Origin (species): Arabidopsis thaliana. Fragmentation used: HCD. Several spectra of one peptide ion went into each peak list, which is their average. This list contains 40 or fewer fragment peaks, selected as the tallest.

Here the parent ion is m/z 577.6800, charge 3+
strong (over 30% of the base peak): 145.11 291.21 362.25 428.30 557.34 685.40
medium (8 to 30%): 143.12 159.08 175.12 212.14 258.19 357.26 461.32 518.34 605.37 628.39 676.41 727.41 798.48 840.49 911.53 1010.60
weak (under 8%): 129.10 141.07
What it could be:
* [iTRAQ4plex]-LVAEAGIGTVASGVAK[iTRAQ4plex] | 0.99
Formula: C71[13C]6H135N19[15N]2O23
Intensity explained: 80%
Protein: Ferredoxin-dependent glutamate synthase 1, chloroplastic/mitochondrial (GLU1, Q9ZNZ7)
Location: 1135-1150
Protein's organism: Arabidopsis thaliana
Annotated peaks: 141.07 GT-H2O internal; 145.11 whole tag; 159.08 GT internal; 258.19 b1; 291.21 y1; 357.26 b2; 362.25 y2; 428.30 b3; 461.32 y3; 518.34 y4; 557.34 b4; 605.37 y5; 676.41 y6; 685.40 b6; 798.48 b7